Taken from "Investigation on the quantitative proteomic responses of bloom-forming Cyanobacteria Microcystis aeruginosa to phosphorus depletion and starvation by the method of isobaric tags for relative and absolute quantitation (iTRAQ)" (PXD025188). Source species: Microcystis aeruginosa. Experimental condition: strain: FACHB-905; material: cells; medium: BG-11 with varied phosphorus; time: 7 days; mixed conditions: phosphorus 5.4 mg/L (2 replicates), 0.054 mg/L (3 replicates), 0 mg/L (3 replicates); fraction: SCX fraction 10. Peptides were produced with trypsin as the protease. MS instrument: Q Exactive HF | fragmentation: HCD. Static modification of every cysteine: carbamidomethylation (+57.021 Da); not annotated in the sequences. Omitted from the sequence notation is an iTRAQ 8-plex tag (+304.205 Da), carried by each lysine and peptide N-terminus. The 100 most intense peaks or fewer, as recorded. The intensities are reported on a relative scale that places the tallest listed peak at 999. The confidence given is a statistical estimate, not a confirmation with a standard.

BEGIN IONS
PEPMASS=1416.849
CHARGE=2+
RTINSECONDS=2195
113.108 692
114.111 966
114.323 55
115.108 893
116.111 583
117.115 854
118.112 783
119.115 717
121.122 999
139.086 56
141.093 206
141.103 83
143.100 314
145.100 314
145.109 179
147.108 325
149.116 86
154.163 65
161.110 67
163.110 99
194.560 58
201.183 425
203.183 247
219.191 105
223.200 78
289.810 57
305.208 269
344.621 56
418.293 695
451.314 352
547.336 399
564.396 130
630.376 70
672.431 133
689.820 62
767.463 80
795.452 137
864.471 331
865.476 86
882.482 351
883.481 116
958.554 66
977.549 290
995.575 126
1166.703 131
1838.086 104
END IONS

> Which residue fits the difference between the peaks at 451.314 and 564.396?
It works out to 113.082, which fits leucine or isoleucine (L/I) (residue mass 113.084).

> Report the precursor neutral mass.
First m/z − 1.00728, then × 2: 2831.683 Da.

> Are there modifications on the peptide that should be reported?
No, none.

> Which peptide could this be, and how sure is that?
IETFSLPAAKPITYQLK - 0.99

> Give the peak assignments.
113.11	tag reporter
114.11	tag reporter
115.11	tag reporter
116.11	tag reporter
117.12	tag reporter
118.11	tag reporter
119.12	tag reporter
121.12	tag reporter
418.29	b(1)
451.31	y(1)
547.34	b(2)
564.40	y(2)
630.38	b(3)-H2O
672.43	internal PAAK
795.45	b(4)
864.47	b(5)-H2O
865.48	b(5)-H2O 13C
882.48	b(5)
883.48	b(5) 13C
977.55	b(6)-H2O
995.58	b(6)
1166.70	y(7)

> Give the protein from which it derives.
Branched-chain-amino-acid aminotransferase (ilvE, B0JQ09), residues 268 to 284.

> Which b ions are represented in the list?
b1, b2, b4, b5 and b6.

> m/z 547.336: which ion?
Ion b(2) is the peak at m/z 547.336: the first 2 residues (IE), charge 1+.